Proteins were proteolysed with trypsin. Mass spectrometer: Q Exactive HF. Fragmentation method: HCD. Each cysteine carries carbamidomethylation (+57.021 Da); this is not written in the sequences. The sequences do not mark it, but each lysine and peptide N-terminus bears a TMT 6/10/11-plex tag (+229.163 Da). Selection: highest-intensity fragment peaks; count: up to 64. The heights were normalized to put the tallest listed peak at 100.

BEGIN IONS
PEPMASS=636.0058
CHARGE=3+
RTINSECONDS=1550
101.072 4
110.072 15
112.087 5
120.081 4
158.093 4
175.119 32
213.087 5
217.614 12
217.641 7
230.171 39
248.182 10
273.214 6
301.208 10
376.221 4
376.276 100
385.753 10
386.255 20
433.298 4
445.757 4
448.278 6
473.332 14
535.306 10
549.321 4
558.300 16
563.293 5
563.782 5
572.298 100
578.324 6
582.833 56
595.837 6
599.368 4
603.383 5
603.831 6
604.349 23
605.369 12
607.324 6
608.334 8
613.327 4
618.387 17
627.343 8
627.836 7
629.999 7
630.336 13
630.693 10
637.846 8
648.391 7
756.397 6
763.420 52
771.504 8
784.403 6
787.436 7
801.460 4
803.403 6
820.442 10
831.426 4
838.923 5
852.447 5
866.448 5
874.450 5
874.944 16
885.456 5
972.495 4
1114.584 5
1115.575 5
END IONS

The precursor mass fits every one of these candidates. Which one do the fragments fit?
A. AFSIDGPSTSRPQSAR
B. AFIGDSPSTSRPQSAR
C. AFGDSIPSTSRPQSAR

A fits best.

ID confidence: 99%
Labelled peaks: imm. Q (101.072), imm. R-NH3 (112.087), imm. F (120.081), y_1-NH3 (158.093), y_1 (175.119), intact tag (230.171), a_1 (273.214), b_1 (301.208), b_2 (448.278), b_3 (535.306), y_5 (558.300), y_11-H2O++ (563.293), y_11-NH3++ (563.782), y_11++ (572.298), precursor-H2O+++ (629.999), precursor-NH3+++ (630.336), b_4 (648.391), b_5 (763.420), y_7-NH3 (784.403), y_15++ (803.403), b_6 (820.442), b_15++ (866.448), y_8-NH3 (885.456), y_9-NH3 (972.495)